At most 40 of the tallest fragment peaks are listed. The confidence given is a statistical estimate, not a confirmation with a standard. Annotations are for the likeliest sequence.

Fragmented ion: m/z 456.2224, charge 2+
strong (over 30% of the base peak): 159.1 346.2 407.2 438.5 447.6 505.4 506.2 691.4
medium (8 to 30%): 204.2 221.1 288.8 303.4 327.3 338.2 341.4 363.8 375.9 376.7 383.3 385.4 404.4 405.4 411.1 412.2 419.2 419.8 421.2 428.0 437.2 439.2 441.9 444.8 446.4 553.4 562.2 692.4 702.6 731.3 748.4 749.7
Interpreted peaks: y3+ 404.4 | y4+ 505.4 | y5+ 691.4 | y5++ 346.2 | y6+ 748.4 | b2+ 221.1 | b3+ 407.2 | precursor-H2O++ 447.6 | W immonium 159.1 | y5+ 13C 692.4
Top candidate: YGWTTQR, probability 0.99
Molecular formula: C41H58N12O12
Calculated monoisotopic mass: 910.4297 Da
Bonds covered: 4 of 6
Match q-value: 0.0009

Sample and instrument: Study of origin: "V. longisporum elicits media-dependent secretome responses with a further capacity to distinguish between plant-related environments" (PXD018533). Species: Verticillium longisporum. Conditions of this sample: strain: Vl43; material: culture supernatant (exoproteome); medium: simulated xylem medium; time: 4 days in test medium after 4 days pre-culture. Digestion was done with trypsin. Instrument and fragmentation method: LTQ Orbitrap Velos, CID. MS2 resolution: low (0.5 m/z tolerance).